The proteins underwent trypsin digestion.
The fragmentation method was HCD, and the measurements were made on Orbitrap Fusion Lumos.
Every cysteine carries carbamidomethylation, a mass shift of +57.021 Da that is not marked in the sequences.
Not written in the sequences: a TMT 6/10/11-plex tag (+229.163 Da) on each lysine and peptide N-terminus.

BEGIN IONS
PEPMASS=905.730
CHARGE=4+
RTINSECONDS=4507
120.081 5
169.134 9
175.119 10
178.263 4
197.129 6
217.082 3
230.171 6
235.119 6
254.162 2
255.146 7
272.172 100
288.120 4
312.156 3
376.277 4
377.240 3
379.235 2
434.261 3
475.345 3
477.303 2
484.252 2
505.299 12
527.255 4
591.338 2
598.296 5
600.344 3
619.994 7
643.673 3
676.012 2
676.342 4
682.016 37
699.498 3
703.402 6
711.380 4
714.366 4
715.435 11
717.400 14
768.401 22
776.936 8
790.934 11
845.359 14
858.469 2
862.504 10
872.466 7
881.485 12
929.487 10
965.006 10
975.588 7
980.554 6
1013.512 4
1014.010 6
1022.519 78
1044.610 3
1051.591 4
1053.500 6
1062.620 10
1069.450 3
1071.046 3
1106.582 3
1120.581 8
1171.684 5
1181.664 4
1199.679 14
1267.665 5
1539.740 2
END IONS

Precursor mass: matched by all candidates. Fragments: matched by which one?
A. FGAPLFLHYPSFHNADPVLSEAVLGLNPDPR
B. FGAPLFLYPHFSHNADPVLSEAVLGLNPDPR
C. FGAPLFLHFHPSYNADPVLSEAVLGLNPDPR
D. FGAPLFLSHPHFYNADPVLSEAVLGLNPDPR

FGAPLFLSHPHFYNADPVLSEAVLGLNPDPR, option D. Matching the b and y ions to the spectrum gives 26 for A, 26 for B, 27 for C and 31 for D.

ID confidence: very strong, 99%
What each peak is: 120.081 is Imm-F | 169.134 is internal PV-CO | 175.119 is y1 | 197.129 is internal PV | 217.082 is internal SE | 230.171 is intact tag | 235.119 is internal HP | 254.162 is y2-H2O | 255.146 is y2-NH3 | 272.172 is y2 | 288.120 is internal SEA | 312.156 is internal DPV | 377.240 is b1 | 434.261 is b2 | 477.303 is a3 | 484.252 is y4 | 505.299 is b3 | 591.338 is b9-H2O^2 | 598.296 is y5 | 600.344 is b9^2 | 619.994 is b14^3 | 643.673 is b15^3 | 682.016 is b16^3 | 711.380 is y6 | 714.366 is b17^3 | 715.435 is b5 | 717.400 is b11^2 | 768.401 is y7 | 790.934 is b12^2 | 862.504 is b6 | 872.466 is b13^2 | 881.485 is y8 | 929.487 is b14^2 | 965.006 is b15^2 | 975.588 is b7 | 980.554 is y9 | 1013.512 is b16-H2O^2 | 1014.010 is b16-NH3^2 | 1022.519 is b16^2 | 1044.610 is b8-H2O | 1051.591 is y10 | 1062.620 is b8 | 1071.046 is b17^2 | 1120.581 is b18^2 | 1171.684 is a9 | 1181.664 is b9-H2O | 1199.679 is b9 | 1267.665 is y12